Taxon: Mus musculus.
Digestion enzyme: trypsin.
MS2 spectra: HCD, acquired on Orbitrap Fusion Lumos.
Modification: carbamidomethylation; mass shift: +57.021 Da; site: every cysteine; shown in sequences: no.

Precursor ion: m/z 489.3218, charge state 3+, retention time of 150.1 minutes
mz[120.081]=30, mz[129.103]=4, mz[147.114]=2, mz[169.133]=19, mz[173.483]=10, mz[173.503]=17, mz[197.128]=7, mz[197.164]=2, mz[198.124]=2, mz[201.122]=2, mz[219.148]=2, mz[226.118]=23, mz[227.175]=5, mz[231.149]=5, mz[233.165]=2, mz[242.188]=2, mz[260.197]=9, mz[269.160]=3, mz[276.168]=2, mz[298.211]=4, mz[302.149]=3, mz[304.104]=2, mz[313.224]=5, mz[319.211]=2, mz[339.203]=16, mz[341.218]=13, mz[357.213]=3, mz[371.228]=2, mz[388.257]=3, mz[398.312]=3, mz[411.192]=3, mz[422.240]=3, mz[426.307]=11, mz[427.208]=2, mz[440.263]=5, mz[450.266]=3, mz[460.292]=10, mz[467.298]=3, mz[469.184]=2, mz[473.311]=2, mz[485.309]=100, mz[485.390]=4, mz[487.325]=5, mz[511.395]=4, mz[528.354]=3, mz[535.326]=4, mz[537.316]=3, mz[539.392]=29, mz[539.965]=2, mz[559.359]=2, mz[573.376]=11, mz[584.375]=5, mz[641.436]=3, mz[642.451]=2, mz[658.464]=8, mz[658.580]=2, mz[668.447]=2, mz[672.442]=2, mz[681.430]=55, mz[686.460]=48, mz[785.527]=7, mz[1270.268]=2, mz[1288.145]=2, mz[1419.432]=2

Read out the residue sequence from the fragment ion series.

The precursor sits at m/z 489.3218 with charge 3+, so the neutral mass is 1464.944 Da.

Reading the y ions from the C-terminus, with water plus a proton (19.018) as the start:
y1 147.114: +128.096 = K
y2 260.197: +113.083 = L/I
y3 388.257: +128.060 = Q
y4 485.309: +97.052 = P
y5 584.375: +99.066 = V
y6 681.430: +97.055 = P
What remains between the final y ion and the whole peptide (MH+)? 784.52 = an unassigned stretch

For the b series, read from the N-terminus and start from a proton (1.007):
b(n) 313.224: +312.217 = possibly R + R
b(n) 426.307: +113.083 = L/I
b(n) 539.392: +113.085 = L/I
b(n) 686.460: +147.068 = F
b(n) 785.527: +99.067 = V

What the steps support is [312.217]LLFVPVPQLK; they leave the rest open. L = Leu or Ile.

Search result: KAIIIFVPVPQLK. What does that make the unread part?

- KAI: calculated 312.216, observed 312.217
Whole peptide: calculated 1464.943 Da, measured 1464.944.

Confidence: very high
Fragment matches: {"imm F": 120.08, "y1-H2O": 129.10, "y1": 147.11, "internal-VP-CO": 169.13, "internal-VP": 197.13, "internal-PQ-CO": 198.12, "internal-PQ": 226.12, "internal-II": 227.18, "y2-H2O": 242.19, "y2": 260.20, "internal-AII": 298.21, "b3": 313.22, "internal-PQL": 339.20, "y6²⁺": 341.22, "y3-NH3": 371.23, "y3": 388.26, "a4": 398.31, "internal-PVPQ": 422.24, "b4": 426.31, "y4-H2O": 467.30, "internal-IIFV": 473.31, "y4": 485.31, "internal-IIIF": 487.33, "a5": 511.40, "internal-PVPQL": 535.33, "b5": 539.39, "y5": 584.38, "a6": 658.46, "b6-H2O": 668.45, "y6": 681.43, "b6": 686.46, "b7": 785.53}